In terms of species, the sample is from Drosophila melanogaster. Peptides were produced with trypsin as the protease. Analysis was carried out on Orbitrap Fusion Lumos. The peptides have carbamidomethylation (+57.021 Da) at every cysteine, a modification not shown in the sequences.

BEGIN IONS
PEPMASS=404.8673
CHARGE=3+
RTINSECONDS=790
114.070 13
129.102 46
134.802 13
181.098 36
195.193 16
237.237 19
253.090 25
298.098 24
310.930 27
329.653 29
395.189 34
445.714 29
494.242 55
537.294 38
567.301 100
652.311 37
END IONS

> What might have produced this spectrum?
QPPTHDHQPR 99%

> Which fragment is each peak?
494.242 is y8 2+, 537.294 is y4, 652.311 is y5, 395.189 is y6 2+, 445.714 is y7 2+, 329.653 is b6-H2O 2+

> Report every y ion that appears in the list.
y4, y5, y6, y7 and y8.

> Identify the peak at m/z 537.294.
m/z 537.294 is assigned as y4, that is, the last 4 residues (HQPR), charge 1+.

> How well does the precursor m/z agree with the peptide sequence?
Compared with the calculated m/z (404.8671), the error amounts to +0.4 ppm.

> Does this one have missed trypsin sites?
The peptide contains none.